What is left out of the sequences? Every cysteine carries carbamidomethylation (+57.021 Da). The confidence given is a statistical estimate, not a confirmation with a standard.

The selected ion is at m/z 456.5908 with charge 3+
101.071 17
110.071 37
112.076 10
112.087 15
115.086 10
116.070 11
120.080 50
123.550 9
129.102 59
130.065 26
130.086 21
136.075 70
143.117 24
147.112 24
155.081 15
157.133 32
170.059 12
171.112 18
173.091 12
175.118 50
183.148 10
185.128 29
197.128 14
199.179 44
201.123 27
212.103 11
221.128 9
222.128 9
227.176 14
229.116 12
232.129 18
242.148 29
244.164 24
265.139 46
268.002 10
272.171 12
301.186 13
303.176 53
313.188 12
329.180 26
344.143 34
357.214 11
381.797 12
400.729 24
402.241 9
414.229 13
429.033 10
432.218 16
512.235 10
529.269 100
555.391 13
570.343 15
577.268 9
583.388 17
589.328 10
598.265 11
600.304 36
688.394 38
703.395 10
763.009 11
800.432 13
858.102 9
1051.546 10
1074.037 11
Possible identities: {"IATAVAAGLAPEQR": "almost certain, 99%"}
Mods: none | Chemical formula: C59H102N18O19 | Calculated mass: 1366.7569 Da | Precursor mass error: -4.6 ppm | Share of listed intensity explained: 32% | Cleavages seen: 7 of 13 | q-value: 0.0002 | Protein's organism: Nitrospira moscoviensis
Fragment ions: [(175.118, "y1"), (303.176, "y2"), (432.218, "y3"), (529.269, "y4"), (265.139, "y4(2+)"), (600.304, "y5"), (185.128, "b2"), (357.214, "b4"), (157.133, "a2"), (242.148, "internal-AVA"), (313.188, "internal-AVAA"), (101.071, "immonium Q"), (112.087, "immonium R-NH3")]

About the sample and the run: Source organism: Nitrospira moscoviensis. Conditions of this sample: run type: fraction series; strain: M-1; genome: NZ_CP011801.1; material: cells; medium: NOB mineral salts medium with nitrite; setting: membrane bioreactor, steady state; extract: soluble protein fraction, high pH reversed-phase fractionated; fraction: high pH fraction 5. Digestion of the proteins employed trypsin. Run on Q Exactive.